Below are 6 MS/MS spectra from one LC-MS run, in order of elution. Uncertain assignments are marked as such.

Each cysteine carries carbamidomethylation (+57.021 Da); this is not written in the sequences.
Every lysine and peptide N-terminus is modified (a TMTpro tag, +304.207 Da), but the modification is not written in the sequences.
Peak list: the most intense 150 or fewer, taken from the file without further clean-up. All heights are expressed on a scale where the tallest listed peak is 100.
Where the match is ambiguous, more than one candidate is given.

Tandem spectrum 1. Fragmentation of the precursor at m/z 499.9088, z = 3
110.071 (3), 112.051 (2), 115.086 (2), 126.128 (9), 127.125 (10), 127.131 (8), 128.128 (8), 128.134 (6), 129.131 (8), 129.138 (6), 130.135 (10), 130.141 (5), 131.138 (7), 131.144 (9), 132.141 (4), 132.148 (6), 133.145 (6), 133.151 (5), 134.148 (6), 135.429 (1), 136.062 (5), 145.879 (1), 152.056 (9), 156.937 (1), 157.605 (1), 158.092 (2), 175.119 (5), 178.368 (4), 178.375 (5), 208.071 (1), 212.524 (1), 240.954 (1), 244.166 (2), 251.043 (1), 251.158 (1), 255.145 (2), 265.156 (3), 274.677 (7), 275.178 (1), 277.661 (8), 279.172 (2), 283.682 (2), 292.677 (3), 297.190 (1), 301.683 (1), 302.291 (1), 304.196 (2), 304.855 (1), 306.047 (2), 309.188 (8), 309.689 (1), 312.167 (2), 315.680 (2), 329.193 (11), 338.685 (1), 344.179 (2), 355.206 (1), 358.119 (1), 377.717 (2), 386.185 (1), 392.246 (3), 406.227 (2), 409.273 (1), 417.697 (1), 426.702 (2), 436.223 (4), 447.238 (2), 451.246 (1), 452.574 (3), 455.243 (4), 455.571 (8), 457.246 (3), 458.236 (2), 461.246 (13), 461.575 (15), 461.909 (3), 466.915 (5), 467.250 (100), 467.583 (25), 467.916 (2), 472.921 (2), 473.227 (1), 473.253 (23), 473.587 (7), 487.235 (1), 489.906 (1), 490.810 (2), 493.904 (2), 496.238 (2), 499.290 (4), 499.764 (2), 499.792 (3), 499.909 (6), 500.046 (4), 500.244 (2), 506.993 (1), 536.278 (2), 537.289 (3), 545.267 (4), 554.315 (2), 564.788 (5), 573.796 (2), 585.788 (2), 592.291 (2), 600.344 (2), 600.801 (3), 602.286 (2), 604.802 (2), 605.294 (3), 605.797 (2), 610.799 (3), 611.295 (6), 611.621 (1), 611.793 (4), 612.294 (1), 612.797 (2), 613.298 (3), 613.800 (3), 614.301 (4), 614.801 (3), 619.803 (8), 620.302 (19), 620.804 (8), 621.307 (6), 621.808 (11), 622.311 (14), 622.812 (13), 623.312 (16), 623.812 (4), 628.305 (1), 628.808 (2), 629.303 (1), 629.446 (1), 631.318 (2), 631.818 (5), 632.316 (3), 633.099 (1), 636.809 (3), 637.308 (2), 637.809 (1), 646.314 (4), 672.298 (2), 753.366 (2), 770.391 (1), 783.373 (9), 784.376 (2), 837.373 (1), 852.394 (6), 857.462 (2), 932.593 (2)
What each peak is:
y1 175.119
y3 329.193
y4 458.236
y5 545.267
y6 646.314
y7 783.373
b1 392.246
b2 2+ 274.677
b4 2+ 426.702
y1-NH3 158.092
y2-NH3 255.145
y3-NH3 312.167
y6-H2O 628.305
b3-H3PO4 2+ 309.188
b4-H3PO4 2+ 377.717
b4-H2O 2+ 417.697
b7-H3PO4 2+ 536.278
b8-H3PO4 2+ 564.788
prec-H3PO4 3+ 467.250
prec-H2O 3+ 493.904
prec 3+ 499.909
imm(H) 110.071
reporter ion 126.128
reporter ion 127.125
reporter ion 127.131
reporter ion 128.128
reporter ion 128.134
reporter ion 129.131
reporter ion 129.138
reporter ion 130.135
reporter ion 130.141
reporter ion 131.138
reporter ion 131.144
reporter ion 132.141
reporter ion 132.148
reporter ion 133.145
reporter ion 133.151
reporter ion 134.148
b2 2+ M+1 275.178
b3-H3PO4 2+ M+1 309.689
prec-H3PO4 3+ M+1 467.583
prec-H3PO4 3+ M+2 467.916
prec 3+ M+1 500.244
y7 M+1 784.376
Peptide: SRS(+79.97)HTSEGPR
How sure: 0.98
Formula: C51[13C]7H98N19[15N]2O23P; Precursor mass error: -0.8 ppm; Species: Mus musculus; Order not shown by the fragments: G8-P9

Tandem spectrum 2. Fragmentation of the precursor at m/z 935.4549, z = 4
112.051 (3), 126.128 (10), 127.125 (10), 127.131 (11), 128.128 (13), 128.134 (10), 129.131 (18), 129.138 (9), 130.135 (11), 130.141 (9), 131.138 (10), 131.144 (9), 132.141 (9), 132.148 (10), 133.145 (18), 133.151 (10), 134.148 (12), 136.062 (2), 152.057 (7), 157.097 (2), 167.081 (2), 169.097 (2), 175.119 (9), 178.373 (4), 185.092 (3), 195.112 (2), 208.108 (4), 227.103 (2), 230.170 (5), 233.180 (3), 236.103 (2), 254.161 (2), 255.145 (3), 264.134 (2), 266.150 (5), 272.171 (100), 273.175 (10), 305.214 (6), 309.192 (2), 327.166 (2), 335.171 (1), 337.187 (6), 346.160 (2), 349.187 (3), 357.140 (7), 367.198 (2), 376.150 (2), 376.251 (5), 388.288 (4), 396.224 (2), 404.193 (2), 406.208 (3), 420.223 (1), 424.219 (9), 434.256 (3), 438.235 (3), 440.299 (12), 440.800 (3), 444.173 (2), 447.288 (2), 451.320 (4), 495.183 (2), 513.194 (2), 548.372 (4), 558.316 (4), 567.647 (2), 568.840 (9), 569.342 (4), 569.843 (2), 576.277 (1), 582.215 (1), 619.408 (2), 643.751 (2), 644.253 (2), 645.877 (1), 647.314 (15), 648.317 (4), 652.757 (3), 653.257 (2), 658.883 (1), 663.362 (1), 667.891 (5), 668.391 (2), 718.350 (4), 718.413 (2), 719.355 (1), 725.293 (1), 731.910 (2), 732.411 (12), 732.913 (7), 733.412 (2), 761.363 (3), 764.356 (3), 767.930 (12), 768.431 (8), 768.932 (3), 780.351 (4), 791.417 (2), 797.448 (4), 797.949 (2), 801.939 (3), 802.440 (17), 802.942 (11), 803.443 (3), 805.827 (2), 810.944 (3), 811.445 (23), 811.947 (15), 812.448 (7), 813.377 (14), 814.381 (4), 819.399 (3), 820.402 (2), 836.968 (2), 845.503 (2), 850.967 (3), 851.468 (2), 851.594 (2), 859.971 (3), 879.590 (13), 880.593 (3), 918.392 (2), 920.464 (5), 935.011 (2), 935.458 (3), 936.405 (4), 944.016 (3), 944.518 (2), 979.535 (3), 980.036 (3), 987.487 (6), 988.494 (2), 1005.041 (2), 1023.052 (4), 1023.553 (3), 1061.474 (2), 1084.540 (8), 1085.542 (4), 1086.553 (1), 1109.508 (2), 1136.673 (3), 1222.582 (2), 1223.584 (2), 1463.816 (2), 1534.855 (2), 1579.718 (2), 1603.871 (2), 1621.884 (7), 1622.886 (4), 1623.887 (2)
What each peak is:
y1 175.119
y2 272.171
y5 647.314
y6 718.350
y7 819.399
y9 987.487
y10 1084.540
b1 376.251
b2 447.288
b3 879.590
b3 2+ 440.299
b5 1136.673
b5 2+ 568.840
b7 2+ 667.891
b8 1463.816
b8 2+ 732.411
b9 1534.855
b9 2+ 767.930
b10 1621.884
b10 2+ 811.445
b11 2+ 859.971
b13 2+ 944.016
b14 2+ 979.535
b15 2+ 1023.052
y2-H2O 254.161
y2-NH3 255.145
b7-H2O 2+ 658.883
b10-H2O 1603.871
b10-H2O 2+ 802.440
b11-H2O 2+ 850.967
a3 851.594
prec 4+ 935.458
internal SP-CO 157.097
internal SP-H2O 167.081
internal PA 169.097
internal SP 185.092
internal PP 195.112
internal PPA 266.150
internal PAAS 327.166
internal PPAA 337.187
internal PSGD 357.140
internal PPAT 367.198
internal PYD 376.150
internal PPAAS 424.219
internal PPATA 438.235
internal PSGDS 444.173
whole tag 305.214
reporter ion 126.128
reporter ion 127.125
reporter ion 127.131
reporter ion 128.128
reporter ion 128.134
reporter ion 129.131
reporter ion 129.138
reporter ion 130.135
reporter ion 130.141
reporter ion 131.138
reporter ion 131.144
reporter ion 132.141
reporter ion 132.148
reporter ion 133.145
reporter ion 133.151
reporter ion 134.148
y2 M+1 273.175
b3 2+ M+1 440.800
b5 2+ M+1 569.342
b5 2+ M+2 569.843
y5 M+1 648.317
b7 2+ M+1 668.391
y6 M+1 719.355
b8 2+ M+1 732.913
b8 2+ M+2 733.412
b9 2+ M+1 768.431
b9 2+ M+2 768.932
b10-H2O 2+ M+1 802.942
b10-H2O 2+ M+2 803.443
b10 2+ M+1 811.947
b10 2+ M+2 812.448
y7 M+1 820.402
b11-H2O 2+ M+1 851.468
b3 M+1 880.593
b13 2+ M+1 944.518
b14 2+ M+1 980.036
y9 M+1 988.494
b15 2+ M+1 1023.553
y10 M+1 1085.542
y10 M+2 1086.553
b10 M+1 1622.886
b10 M+2 1623.887
Peptide: AAKPCPTEASPPAASPSGDSS(+79.97)PPATAPYDPR
How sure: 0.65
Runners-up: AAKPCPTEASPPAASPSGDS(+79.97)SPPATAPYDPR, 0.15; AAKPCPTEASPPAASPS(+79.97)GDSSPPATAPYDPR, 0.15; AAKPCPTEASPPAAS(+79.97)PSGDSSPPATAPYDPR, 0.05
Species: Mus musculus

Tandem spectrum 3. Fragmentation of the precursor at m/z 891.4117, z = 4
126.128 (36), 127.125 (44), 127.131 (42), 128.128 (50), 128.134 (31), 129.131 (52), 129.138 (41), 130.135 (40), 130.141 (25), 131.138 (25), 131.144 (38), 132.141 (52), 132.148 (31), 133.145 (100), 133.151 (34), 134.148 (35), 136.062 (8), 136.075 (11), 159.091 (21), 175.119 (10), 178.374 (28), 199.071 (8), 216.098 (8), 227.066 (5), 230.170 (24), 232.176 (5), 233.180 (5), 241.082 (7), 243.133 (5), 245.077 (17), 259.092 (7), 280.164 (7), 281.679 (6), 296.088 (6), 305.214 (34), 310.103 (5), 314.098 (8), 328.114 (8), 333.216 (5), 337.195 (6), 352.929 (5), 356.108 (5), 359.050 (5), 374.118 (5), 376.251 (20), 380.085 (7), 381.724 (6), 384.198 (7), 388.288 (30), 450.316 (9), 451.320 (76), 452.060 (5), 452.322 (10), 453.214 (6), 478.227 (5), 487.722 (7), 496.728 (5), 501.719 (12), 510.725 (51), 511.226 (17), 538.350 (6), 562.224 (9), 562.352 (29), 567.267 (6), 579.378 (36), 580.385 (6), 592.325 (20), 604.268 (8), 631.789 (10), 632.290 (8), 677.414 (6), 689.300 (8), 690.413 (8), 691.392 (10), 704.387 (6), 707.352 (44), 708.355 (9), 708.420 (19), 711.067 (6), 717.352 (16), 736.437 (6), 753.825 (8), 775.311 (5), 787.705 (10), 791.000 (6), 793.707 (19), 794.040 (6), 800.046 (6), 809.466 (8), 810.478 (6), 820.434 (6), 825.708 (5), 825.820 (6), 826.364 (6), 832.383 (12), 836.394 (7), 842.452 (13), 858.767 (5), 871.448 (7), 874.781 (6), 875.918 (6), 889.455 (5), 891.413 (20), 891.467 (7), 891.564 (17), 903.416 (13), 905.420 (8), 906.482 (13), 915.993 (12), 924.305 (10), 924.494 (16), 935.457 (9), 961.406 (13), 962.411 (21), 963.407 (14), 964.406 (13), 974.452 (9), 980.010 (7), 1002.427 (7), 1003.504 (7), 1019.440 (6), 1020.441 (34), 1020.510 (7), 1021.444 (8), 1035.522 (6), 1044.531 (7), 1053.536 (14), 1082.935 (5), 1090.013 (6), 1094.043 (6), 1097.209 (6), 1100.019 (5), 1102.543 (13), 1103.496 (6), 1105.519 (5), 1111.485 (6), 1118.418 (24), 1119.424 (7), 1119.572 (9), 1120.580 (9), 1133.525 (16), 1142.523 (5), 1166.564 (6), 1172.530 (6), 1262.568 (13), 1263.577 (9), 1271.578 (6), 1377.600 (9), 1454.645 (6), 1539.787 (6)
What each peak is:
y1 451.320
y2 579.378
y3 708.420
y4 809.466
y5 924.494
y6 1053.536
y11 2+ 980.010
y12 2+ 1044.531
y14 2+ 1166.564
b1 376.251
b3 592.325
b4 707.352
b5 836.394
b7 1118.418
y2-NH3 562.352
y2-NH3 2+ 281.679
y3-H2O 690.413
y3-NH3 691.392
y5-H2O 906.482
y6-H2O 1035.522
y9-NH3 2+ 842.452
b6-H3PO4 905.420
b7-H3PO4 1020.441
b8-H3PO4 1133.525
b9-H3PO4 1262.568
b15-H3PO4 2+ 1142.523
prec 4+ 891.413
internal EDE-H2O 356.108
internal EDE 374.118
internal EEEK 820.434
whole tag 305.214
reporter ion 126.128
reporter ion 127.125
reporter ion 127.131
reporter ion 128.128
reporter ion 128.134
reporter ion 129.131
reporter ion 129.138
reporter ion 130.135
reporter ion 130.141
reporter ion 131.138
reporter ion 131.144
reporter ion 132.141
reporter ion 132.148
reporter ion 133.145
reporter ion 133.151
reporter ion 134.148
y1 M+1 452.322
y2 M+1 580.385
b4 M+1 708.355
b7-H3PO4 M+1 1021.444
b7 M+1 1119.424
b9-H3PO4 M+1 1263.577
Peptide: ASEDES(+79.97)DLEDEEEKSQEDTEQK
How sure: 0.99
Formula: C124[13C]21H232N29[15N]6O65P; Precursor mass error: -0.3 ppm; Species: Mus musculus; Order not shown by the fragments: S2-E3, S6-D7, E9-D10, E12-Q16

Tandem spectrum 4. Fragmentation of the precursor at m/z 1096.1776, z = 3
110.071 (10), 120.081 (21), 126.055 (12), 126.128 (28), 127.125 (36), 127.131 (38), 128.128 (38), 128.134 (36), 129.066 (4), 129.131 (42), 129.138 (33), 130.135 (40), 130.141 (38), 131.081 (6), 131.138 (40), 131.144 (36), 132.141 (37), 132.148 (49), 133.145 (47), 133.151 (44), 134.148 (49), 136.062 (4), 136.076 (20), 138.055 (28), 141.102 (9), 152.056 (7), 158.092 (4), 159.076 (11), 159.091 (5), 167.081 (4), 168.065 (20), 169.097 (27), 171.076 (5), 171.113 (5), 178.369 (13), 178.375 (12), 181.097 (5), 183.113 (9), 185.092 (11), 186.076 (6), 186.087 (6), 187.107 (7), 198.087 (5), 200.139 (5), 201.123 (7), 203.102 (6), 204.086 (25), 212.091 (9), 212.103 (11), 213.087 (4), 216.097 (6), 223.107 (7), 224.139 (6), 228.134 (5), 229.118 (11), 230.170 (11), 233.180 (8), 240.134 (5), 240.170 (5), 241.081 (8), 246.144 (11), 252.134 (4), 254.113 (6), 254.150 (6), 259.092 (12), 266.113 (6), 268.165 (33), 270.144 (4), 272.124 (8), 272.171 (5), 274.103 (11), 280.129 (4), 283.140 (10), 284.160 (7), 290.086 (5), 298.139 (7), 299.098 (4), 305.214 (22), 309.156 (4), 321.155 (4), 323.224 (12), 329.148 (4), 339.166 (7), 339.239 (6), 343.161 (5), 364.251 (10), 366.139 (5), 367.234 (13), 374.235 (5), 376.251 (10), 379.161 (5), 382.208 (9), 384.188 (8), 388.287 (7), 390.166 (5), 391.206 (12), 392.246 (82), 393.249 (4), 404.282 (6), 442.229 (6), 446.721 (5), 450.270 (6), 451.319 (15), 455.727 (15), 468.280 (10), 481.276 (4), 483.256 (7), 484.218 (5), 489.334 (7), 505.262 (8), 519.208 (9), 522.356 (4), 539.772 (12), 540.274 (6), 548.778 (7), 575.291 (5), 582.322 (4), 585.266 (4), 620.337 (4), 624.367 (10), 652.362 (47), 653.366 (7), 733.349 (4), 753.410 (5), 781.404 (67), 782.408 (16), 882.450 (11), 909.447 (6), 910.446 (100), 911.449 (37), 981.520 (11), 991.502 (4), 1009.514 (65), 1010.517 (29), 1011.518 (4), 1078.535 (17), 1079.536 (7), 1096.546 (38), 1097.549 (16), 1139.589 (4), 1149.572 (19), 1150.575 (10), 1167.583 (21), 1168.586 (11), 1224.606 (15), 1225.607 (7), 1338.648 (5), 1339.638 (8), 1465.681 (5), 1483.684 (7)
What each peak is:
y2 246.144
y5 505.262
b1 392.246
b3 652.362
b4 781.404
b5 910.446
b6 1009.514
b8 1167.583
b9 1224.606
b10 1338.648
y2-H2O 228.134
y2-NH3 229.118
b6-H2O 991.502
b7-H2O 1078.535
b8-H2O 1149.572
b12-NH3 1465.681
a1 364.251
a3 624.367
a4 753.410
a5 882.450
a6 981.520
a8 1139.589
internal AG 129.066
internal SA-CO 131.081
internal PA-CO 141.102
internal AN-CO 158.092
internal SA 159.076
internal PA 169.097
internal AV 171.113
internal SL-H2O 183.113
internal TT-H2O 185.092
internal AN 186.087
internal VS 187.107
internal TN-H2O 198.087
internal SL 201.123
internal TT 203.102
internal NP 212.103
internal TN 216.097
internal EE-H2O 241.081
internal EE 259.092
internal PAV 268.165
internal NPA 283.140
internal PAVV 367.234
internal YTN 379.161
internal NPAV 382.208
internal TNPA 384.188
internal PYE 390.166
internal PAVVT 468.280
internal PYEE 519.208
imm(Y) 136.076
whole tag 305.214
reporter ion 126.128
reporter ion 127.125
reporter ion 127.131
reporter ion 128.128
reporter ion 128.134
reporter ion 129.131
reporter ion 129.138
reporter ion 130.135
reporter ion 130.141
reporter ion 131.138
reporter ion 131.144
reporter ion 132.141
reporter ion 132.148
reporter ion 133.145
reporter ion 133.151
reporter ion 134.148
b1 M+1 393.249
b3 M+1 653.366
b4 M+1 782.408
b5 M+1 911.449
b6 M+1 1010.517
b6 M+2 1011.518
b7-H2O M+1 1079.536
b8-H2O M+1 1150.575
b8 M+1 1168.586
b9 M+1 1225.607
Peptide: SPYEEVSAGNGSSSLS(+79.97)YTNPAVVTTSANL
How sure: 0.15
Runners-up: SPYEEVSAGNGSSS(+79.97)LSYTNPAVVTTSANL, 0.15; SPYEEVSAGNGSS(+79.97)SLSYTNPAVVTTSANL, 0.10; SPYEEVSAGNGSSSLSYT(+79.97)NPAVVTTSANL, 0.10

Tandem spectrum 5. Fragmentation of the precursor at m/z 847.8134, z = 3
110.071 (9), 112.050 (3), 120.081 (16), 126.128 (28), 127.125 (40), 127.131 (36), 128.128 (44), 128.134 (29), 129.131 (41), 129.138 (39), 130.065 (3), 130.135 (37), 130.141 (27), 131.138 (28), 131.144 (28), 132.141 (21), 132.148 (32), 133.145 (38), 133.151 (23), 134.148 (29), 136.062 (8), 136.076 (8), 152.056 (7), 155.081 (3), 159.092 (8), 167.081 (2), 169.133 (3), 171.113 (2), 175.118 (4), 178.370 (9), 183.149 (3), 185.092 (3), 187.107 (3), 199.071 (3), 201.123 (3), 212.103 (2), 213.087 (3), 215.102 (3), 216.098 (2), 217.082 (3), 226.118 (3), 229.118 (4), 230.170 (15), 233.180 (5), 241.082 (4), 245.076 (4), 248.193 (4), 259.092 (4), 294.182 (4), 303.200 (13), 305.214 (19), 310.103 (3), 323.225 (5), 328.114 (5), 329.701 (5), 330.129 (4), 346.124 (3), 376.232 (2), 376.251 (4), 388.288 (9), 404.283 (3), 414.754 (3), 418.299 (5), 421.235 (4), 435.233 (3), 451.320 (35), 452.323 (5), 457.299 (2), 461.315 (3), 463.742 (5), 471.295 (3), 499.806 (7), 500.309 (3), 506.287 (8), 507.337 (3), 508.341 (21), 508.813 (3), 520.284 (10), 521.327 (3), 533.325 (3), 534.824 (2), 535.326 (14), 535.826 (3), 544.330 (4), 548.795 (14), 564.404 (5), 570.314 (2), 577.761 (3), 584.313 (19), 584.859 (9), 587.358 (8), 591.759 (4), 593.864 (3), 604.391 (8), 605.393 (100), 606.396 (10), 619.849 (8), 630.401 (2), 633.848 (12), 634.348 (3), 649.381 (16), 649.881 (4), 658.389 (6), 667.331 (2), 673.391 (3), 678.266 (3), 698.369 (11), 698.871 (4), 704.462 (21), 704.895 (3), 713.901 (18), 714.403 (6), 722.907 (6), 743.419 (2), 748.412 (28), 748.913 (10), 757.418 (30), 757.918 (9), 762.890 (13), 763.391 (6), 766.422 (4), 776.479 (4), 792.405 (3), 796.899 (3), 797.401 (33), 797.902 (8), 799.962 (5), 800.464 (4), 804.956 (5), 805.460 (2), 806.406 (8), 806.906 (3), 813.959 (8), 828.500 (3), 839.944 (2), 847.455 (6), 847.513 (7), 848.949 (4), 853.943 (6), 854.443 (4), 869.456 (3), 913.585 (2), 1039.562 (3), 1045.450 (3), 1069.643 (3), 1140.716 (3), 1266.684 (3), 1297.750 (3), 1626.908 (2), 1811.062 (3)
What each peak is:
y1 451.320
y2 508.341
y3 605.393
y3 2+ 303.200
y4 704.462
b1 461.315
b5 869.456
b5 2+ 435.233
b6 2+ 463.742
b7 1039.562
b7 2+ 520.284
b8 2+ 548.795
b9 2+ 584.313
b10 1266.684
b10 2+ 633.848
b11 2+ 698.369
b12 2+ 762.890
b13 2+ 806.406
y13-NH3 2+ 799.962
b3-H3PO4 587.358
b3-H2O 667.331
b3-H3PO4 2+ 294.182
b4-H3PO4 658.389
b4-H3PO4 2+ 329.701
b6-H3PO4 828.500
b6-H3PO4 2+ 414.754
b7-H3PO4 2+ 471.295
b8-H3PO4 2+ 499.806
b9-H3PO4 1069.643
b9-H3PO4 2+ 535.326
b10-H3PO4 2+ 584.859
b11-H3PO4 1297.750
b11-H3PO4 2+ 649.381
b12-H3PO4 2+ 713.901
b13-H3PO4 2+ 757.418
b13-H2O 2+ 797.401
b14-H3PO4 1626.908
b14-H3PO4 2+ 813.959
b14-H2O 2+ 853.943
internal PG 155.081
internal LG 171.113
internal ES-H2O 199.071
internal SL 201.123
internal ES 217.082
internal VE 229.118
internal EE-H2O 241.082
internal EE 259.092
internal EES-H2O 328.114
internal EES 346.124
whole tag 305.214
reporter ion 126.128
reporter ion 127.125
reporter ion 127.131
reporter ion 128.128
reporter ion 128.134
reporter ion 129.131
reporter ion 129.138
reporter ion 130.135
reporter ion 130.141
reporter ion 131.138
reporter ion 131.144
reporter ion 132.141
reporter ion 132.148
reporter ion 133.145
reporter ion 133.151
reporter ion 134.148
y1 M+1 452.323
b8-H3PO4 2+ M+1 500.309
b9-H3PO4 2+ M+1 535.826
y3 M+1 606.396
b10 2+ M+1 634.348
b11-H3PO4 2+ M+1 649.881
b11 2+ M+1 698.871
b12-H3PO4 2+ M+1 714.403
b13-H3PO4 2+ M+1 757.918
b12 2+ M+1 763.391
b13-H2O 2+ M+1 797.902
y13-NH3 2+ M+1 800.464
b13 2+ M+1 806.906
b14-H2O 2+ M+1 854.443
Peptide: RGS(+79.97)ALGIGAVEESLIVPGK
How sure: 0.99
Formula: C97[13C]14H192N25[15N]4O35P; Precursor mass error: -1.6 ppm; Species: Mus musculus; Order not shown by the fragments: G2-L5

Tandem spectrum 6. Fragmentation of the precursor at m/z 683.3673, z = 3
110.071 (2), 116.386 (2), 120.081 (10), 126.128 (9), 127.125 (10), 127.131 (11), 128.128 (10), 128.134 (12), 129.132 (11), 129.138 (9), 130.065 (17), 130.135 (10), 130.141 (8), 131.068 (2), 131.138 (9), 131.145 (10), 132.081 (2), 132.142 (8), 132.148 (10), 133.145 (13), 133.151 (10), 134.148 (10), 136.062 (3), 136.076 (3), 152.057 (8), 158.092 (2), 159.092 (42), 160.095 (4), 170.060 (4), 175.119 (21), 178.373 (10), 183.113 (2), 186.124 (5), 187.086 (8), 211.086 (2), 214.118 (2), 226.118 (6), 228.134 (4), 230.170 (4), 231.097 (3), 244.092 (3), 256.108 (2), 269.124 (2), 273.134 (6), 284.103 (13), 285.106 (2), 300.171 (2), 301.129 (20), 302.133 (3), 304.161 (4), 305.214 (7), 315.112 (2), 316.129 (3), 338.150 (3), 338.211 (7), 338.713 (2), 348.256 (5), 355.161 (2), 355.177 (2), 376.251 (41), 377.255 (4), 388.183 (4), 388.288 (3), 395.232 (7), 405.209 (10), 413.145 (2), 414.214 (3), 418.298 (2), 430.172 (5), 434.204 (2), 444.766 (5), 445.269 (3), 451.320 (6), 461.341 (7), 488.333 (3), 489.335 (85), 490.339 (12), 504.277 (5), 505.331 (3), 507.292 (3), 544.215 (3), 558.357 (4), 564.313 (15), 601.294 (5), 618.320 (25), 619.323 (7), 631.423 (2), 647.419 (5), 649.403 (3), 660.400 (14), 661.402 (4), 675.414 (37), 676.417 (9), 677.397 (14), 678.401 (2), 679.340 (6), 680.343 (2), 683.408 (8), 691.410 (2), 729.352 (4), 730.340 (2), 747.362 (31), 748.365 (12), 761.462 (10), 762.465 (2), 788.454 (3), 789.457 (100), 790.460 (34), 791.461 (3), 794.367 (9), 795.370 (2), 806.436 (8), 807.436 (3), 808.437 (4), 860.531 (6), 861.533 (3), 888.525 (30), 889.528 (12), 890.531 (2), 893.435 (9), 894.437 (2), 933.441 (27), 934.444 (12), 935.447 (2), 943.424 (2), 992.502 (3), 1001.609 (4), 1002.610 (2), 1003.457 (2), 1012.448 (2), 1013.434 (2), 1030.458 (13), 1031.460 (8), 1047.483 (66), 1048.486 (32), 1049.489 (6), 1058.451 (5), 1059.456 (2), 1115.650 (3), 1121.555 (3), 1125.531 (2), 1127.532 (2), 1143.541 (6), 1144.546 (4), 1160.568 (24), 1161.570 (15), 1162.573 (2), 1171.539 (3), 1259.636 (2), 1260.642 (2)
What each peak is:
y1 175.119
y2 304.161
y3 405.209
y4 504.277
y5 618.320
y6 747.362
y7 933.441
y8 1047.483
y9 1160.568
y10 1259.636
b1 376.251
b2 489.335
b3 675.414
b4 789.457
b5 888.525
b6 1001.609
b7 1115.650
y1-NH3 158.092
y3-NH3 388.183
y5-NH3 601.294
y6-H2O 729.352
y6-NH3 730.340
y8-NH3 1030.458
y9-NH3 1143.541
a1 348.256
a2 461.341
a3 647.419
a4 761.462
a5 860.531
internal NV-CO 186.124
internal NV 214.118
internal IN 228.134
internal TE 231.097
internal EN 244.092
internal WN-CO 273.134
internal IW 300.171
internal WN 301.129
internal WE 316.129
internal IWN 414.214
internal NWE 430.172
internal NWEN 544.215
imm(W) 159.092
whole tag 305.214
reporter ion 126.128
reporter ion 127.125
reporter ion 127.131
reporter ion 128.128
reporter ion 128.134
reporter ion 129.132
reporter ion 129.138
reporter ion 130.135
reporter ion 130.141
reporter ion 131.138
reporter ion 131.145
reporter ion 132.142
reporter ion 132.148
reporter ion 133.145
reporter ion 133.151
reporter ion 134.148
imm(W) M+1 160.095
internal WN M+1 302.133
b1 M+1 377.255
b2 M+1 490.339
y5 M+1 619.323
b3 M+1 676.417
y6 M+1 748.365
a4 M+1 762.465
b4 M+1 790.460
b4 M+2 791.461
a5 M+1 861.533
b5 M+1 889.528
b5 M+2 890.531
y7 M+1 934.444
y7 M+2 935.447
b6 M+1 1002.610
y8-NH3 M+1 1031.460
y8 M+1 1048.486
y8 M+2 1049.489
y9-NH3 M+1 1144.546
y9 M+1 1161.570
y9 M+2 1162.573
y10 M+1 1260.642
Peptide: AIWNVINWENVTER
How sure: 0.99
Formula: C87[13C]7H143N23[15N]2O26; Precursor mass error: -0.5 ppm; Species: Mus musculus; Order not shown by the fragments: none

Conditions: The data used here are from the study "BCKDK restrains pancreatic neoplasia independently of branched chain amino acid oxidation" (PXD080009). Species sampled: Mus musculus. Pancreas ground under liquid nitrogen, lysed with SDC, S-trap tryptic digestion, TMTpro 16-plex labelling, Fe-NTA phosphopeptide enrichment, nanoLC Orbitrap Fusion Lumos with FAIMS, DDA hrMS2. Conditions of this sample: material: pancreas tissue; extract: phosphopeptide enrichment (Fe-NTA). Enzymatic digestion was performed using trypsin. Fragmentation by HCD; spectra measured on Orbitrap Fusion Lumos.